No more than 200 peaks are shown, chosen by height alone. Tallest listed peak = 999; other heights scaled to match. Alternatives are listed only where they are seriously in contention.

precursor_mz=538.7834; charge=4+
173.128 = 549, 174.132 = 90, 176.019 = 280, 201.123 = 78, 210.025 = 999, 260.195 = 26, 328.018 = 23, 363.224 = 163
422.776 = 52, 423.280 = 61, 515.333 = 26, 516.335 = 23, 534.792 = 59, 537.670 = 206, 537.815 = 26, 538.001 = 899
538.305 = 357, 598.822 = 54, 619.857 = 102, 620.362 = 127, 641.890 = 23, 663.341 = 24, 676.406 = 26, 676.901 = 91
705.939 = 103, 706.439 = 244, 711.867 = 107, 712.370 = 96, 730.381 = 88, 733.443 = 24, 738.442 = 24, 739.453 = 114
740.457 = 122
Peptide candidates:
- LDRFPTPEQLDDLPSRPR (90%)
Precursor mass error: -1.3 ppm | Bond coverage: 5 of 17 | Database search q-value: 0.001 | Protein match: ATP-dependent RNA helicase RhlE (rhlE, Q88D48) | Protein's organism: Pseudomonas putida | Order not shown by the fragments: L1-T6, L10-D12, L13-R18
What each peak is: [(201.123, "a2"), (363.224, "y6++"), (534.792, "y9++"), (598.822, "y10++"), (663.341, "y11++"), (711.867, "y12++"), (712.370, "y12++ isotope"), (730.381, "b6")]

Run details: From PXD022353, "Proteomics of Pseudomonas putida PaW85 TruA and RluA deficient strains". Sample species: Pseudomonas putida KT2440. The protein sample was treated with trypsin for digestion. The spectra were recorded on LTQ Orbitrap XL.